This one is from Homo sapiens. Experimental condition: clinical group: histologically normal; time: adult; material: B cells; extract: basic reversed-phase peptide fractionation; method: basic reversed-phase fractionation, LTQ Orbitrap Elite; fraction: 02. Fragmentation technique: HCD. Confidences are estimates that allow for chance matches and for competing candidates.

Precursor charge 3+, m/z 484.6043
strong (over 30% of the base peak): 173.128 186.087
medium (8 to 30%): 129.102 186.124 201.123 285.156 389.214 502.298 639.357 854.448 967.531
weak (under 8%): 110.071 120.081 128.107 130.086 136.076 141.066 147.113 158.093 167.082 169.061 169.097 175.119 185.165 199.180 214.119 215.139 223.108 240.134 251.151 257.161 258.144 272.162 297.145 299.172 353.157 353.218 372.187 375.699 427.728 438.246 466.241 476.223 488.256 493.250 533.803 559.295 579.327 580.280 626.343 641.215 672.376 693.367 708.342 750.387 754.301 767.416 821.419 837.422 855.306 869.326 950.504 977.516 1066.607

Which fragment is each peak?
y1 147.11; y3 389.21; y4 502.30; y5 639.36; y6 767.42; y7 854.45; y7^2 427.73; y8 967.53; y9 1066.61; y9^2 533.80; y11^2 626.34; b2 201.12; b3 272.16; b9 950.50; y1-H2O 129.10; y1-NH3 130.09; y2-H2O 257.16; y2-NH3 258.14; y3-NH3 372.19; y6-NH3 750.39; y6-NH3^2 375.70; y7-NH3 837.42; a2 173.13; int. AN-CO 158.09; int. AN 186.09; int. NV-CO 186.12; int. NV 214.12; int. HL 251.15; int. ANV 285.16; int. LAN 299.17; int. SQH 353.16; int. LSQH 466.24; int. QHLN 493.25; H immonium 110.07

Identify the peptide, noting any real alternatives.
* SLANVLSQHLNQK 99%